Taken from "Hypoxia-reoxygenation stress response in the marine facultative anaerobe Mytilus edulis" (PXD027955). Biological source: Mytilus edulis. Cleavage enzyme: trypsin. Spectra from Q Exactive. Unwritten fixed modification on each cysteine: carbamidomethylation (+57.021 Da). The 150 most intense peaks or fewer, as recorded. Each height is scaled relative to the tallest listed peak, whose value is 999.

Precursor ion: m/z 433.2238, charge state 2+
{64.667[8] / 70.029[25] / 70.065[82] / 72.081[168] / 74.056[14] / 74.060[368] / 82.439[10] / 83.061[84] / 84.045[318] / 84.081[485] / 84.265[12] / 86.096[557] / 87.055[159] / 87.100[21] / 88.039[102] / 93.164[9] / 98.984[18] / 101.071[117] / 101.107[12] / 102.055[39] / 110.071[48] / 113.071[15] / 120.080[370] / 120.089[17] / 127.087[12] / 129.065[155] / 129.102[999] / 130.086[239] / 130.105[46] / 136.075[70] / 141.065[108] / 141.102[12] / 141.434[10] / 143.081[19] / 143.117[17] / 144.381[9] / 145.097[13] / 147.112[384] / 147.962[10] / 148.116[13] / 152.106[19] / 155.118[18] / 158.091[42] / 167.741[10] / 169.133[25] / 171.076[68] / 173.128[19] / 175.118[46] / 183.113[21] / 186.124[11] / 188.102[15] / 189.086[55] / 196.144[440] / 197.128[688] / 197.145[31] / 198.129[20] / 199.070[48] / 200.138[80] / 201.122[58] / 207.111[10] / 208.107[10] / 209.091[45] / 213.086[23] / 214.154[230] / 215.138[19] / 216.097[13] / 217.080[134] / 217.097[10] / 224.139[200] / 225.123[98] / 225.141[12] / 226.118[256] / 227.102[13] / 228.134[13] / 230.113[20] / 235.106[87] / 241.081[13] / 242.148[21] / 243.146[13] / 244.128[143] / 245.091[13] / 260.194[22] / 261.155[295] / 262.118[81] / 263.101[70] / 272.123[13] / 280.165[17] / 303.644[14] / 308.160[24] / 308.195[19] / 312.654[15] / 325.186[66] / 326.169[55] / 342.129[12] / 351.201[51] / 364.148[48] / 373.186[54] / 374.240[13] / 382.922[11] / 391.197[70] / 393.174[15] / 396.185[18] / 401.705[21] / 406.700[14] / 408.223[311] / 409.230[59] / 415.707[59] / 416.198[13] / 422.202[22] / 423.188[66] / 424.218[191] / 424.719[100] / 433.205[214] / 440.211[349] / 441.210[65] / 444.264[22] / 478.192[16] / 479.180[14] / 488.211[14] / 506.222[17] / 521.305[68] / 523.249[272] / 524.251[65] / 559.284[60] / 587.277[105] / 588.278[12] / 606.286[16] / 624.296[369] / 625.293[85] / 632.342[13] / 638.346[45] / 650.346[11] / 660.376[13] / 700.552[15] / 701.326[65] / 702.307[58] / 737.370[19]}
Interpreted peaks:
| m/z | ion |
|---|---|
| 74.060 | imm(T) |
| 84.045 | imm(Q-17) |
| 84.081 | imm(K-17) |
| 86.096 | imm(L/I) |
| 87.055 | imm(N) |
| 87.100 | imm(L/I) 13C |
| 88.039 | imm(D) |
| 101.071 | a1 |
| 101.107 | imm(K) |
| 120.080 | imm(F) |
| 129.102 | y1-18 |
| 130.086 | y1-17 |
| 130.105 | y1-18 13C |
| 147.112 | y1 |
| 148.116 | y1 13C |
| 189.086 | internal-TD-28 |
| 197.128 | internal-LT-18 |
| 198.129 | internal-LT-18 13C |
| 199.070 | internal-TD-18 |
| 214.154 | a2 |
| 215.138 | internal-LT |
| 217.080 | internal-TD |
| 224.139 | b2-18 |
| 225.123 | b2-17 |
| 225.141 | b2-18 13C |
| 235.106 | internal-DF-28 |
| 242.148 | b2 |
| 243.146 | y2-18 |
| 244.128 | y2-17 |
| 261.155 | y2 |
| 262.118 | internal-FN |
| 263.101 | internal-DF |
| 303.644 | y5-18(2+) |
| 312.654 | y5(2+) |
| 325.186 | b3-18 |
| 326.169 | b3-17 |
| 364.148 | internal-TDF |
| 391.197 | y3-17 |
| 408.223 | y3 |
| 409.230 | y3 13C |
| 424.218 | precursor-18(2+) |
| 424.719 | precursor-18(2+) 13C |
| 440.211 | b4-18 |
| 478.192 | internal-TDFN |
| 506.222 | y4-17 |
| 523.249 | y4 |
| 524.251 | y4 13C |
| 587.277 | b5-18 |
| 588.278 | b5-18 13C |
| 606.286 | y5-18 |
| 624.296 | y5 |
| 701.326 | b6-18 |
| 702.307 | b6-17 |
Putative peptide: QLTDFNK (prob. 0.99)
Modified residues: none
Monoisotopic mass: 864.4341 Da
Mass error: -1.3 ppm
Intensity explained: 72%
Source protein: BPHL (MEDL_25246, A0A8S3RQD6)